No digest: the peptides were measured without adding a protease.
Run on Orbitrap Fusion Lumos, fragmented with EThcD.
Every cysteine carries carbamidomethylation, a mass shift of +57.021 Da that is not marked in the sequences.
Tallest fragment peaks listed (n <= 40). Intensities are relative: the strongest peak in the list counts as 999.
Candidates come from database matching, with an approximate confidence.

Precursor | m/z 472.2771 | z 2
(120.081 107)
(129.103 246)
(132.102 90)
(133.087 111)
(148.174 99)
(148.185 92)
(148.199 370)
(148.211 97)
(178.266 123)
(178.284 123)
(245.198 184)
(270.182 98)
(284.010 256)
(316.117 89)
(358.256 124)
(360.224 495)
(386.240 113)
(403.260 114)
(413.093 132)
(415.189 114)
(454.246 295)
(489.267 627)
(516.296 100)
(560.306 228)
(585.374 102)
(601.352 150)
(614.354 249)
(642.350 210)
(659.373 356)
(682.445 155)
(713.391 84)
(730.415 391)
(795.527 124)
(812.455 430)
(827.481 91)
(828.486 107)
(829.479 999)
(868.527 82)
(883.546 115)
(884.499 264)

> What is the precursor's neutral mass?
942.540 Da; that is (m/z − 1.00728) times 2.

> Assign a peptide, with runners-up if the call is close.
KVDEAVAVL (99%)

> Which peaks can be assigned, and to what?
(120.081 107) [unassigned]
(129.103 246) [unassigned]
(132.102 90) [y1]
(133.087 111) [unassigned]
(148.174 99) [unassigned]
(148.185 92) [unassigned]
(148.199 370) [unassigned]
(148.211 97) [unassigned]
(178.266 123) [unassigned]
(178.284 123) [unassigned]
(245.198 184) [c2]
(270.182 98) [int VAV]
(284.010 256) [unassigned]
(316.117 89) [int DEA]
(358.256 124) [unassigned]
(360.224 495) [c3]
(386.240 113) [unassigned]
(403.260 114) [unassigned]
(413.093 132) [unassigned]
(415.189 114) [unassigned]
(454.246 295) [unassigned]
(489.267 627) [c4]
(516.296 100) [unassigned]
(560.306 228) [c5]
(585.374 102) [unassigned]
(601.352 150) [y6]
(614.354 249) [a6]
(642.350 210) [b6]
(659.373 356) [c6]
(682.445 155) [unassigned]
(713.391 84) [b7]
(730.415 391) [c7]
(795.527 124) [unassigned]
(812.455 430) [b8]
(827.481 91) [unassigned]
(828.486 107) [unassigned]
(829.479 999) [c8]
(868.527 82) [unassigned]
(883.546 115) [unassigned]
(884.499 264) [unassigned]

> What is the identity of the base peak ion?
What appears at m/z 829.479 is c8, namely the first 8 residues (KVDEAVAV), charge 1+.

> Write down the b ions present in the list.
b6, b7 and b8.